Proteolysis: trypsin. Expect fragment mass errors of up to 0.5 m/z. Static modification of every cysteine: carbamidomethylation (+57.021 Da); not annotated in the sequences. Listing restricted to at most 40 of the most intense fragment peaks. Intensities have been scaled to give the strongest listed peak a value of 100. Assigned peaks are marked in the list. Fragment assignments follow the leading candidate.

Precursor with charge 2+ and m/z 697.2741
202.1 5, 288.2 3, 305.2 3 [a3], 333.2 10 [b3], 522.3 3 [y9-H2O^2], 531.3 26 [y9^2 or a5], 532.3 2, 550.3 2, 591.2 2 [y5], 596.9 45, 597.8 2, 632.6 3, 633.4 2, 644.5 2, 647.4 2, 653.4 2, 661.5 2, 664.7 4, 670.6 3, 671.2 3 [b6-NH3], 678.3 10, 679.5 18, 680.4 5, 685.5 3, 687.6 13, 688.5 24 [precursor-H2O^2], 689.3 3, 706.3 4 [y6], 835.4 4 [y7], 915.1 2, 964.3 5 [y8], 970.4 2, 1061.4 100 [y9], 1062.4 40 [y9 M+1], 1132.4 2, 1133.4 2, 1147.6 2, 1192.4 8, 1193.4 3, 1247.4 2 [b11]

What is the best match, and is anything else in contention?
ANM[Oxidation]PEEDEDAEK
Est. probability: 99%

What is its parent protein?
Excitatory amino acid transporter 2 (CGI_10012016, K1PHK7), residues 159 to 170 (other genes whose proteins hold it: 1).